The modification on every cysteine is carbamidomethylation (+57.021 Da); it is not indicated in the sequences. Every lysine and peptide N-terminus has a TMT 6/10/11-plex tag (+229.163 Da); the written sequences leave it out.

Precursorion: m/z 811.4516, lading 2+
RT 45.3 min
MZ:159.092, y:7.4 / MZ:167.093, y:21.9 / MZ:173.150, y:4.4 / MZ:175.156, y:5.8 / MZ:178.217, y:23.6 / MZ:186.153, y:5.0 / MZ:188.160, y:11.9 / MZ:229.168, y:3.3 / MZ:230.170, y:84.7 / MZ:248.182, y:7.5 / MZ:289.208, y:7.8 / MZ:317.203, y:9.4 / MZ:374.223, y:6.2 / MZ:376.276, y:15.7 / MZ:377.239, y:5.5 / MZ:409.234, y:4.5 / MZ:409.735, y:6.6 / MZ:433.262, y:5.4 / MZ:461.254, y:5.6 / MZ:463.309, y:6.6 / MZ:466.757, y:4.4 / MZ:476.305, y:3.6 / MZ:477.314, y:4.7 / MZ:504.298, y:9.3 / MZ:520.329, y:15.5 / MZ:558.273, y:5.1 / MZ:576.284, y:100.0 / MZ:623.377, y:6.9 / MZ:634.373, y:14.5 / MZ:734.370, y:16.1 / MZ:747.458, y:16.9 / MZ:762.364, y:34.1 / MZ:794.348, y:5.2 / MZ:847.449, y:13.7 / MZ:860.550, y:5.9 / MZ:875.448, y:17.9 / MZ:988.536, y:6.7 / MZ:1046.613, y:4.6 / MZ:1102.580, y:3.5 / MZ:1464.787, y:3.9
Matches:
1. SGSDWILNGSK | 0.99
Molecular formula: C66[13C]8H118N16[15N]2O22 | Theoretical neutral mass: 1620.8877 Da | Bond coverage: 10 of 10 | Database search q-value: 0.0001 | Protein's organism: Mus musculus
Ions assigned: b4 at 576.284, whole tag at 230.170, b5 at 762.364, b6 at 875.448, y5 at 747.458, a5 at 734.370, y1 at 376.276, y3 at 520.329, y4 at 634.373, a6 at 847.449, b1 at 317.203, a1 at 289.208, immonium W at 159.092, b7 at 988.536, y2 at 463.309, b2 at 374.223, y6 at 860.550, b3 at 461.254, a3 at 433.262, b4-H2O at 558.273, y7 at 1046.613, b8 at 1102.580

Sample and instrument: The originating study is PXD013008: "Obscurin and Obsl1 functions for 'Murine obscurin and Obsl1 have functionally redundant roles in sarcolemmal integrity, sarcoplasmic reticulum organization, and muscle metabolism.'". Taxon: Mus musculus. Experimental condition: run type: fraction series; material: soleus muscle. For digestion, trypsin was used. The instrument in this experiment was LTQ Orbitrap Elite; ions were fragmented by HCD.